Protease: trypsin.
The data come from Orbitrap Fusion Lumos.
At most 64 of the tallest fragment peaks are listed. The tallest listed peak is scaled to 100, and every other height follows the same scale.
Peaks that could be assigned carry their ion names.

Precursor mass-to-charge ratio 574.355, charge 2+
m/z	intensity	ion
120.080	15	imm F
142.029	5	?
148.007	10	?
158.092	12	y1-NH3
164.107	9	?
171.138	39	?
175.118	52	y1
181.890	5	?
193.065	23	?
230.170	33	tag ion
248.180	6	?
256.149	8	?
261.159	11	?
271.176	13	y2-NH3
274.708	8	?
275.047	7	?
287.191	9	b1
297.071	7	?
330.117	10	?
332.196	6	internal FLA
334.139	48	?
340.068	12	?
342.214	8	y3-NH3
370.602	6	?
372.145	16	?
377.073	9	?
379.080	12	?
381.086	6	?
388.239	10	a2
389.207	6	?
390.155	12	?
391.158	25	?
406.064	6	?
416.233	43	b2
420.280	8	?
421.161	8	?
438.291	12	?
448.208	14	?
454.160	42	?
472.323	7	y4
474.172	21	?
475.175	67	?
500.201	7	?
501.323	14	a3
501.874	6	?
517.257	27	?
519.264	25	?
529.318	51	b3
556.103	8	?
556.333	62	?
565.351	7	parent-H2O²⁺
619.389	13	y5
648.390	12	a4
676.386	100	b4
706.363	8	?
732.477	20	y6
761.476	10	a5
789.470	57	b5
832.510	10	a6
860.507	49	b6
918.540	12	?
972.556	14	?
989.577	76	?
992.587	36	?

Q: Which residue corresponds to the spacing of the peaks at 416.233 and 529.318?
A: That is a gap of 113.085, so it matches leucine or isoleucine (L/I) (residue mass 113.084).

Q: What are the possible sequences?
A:
1) (tmt)-GEIFLALR: 0.99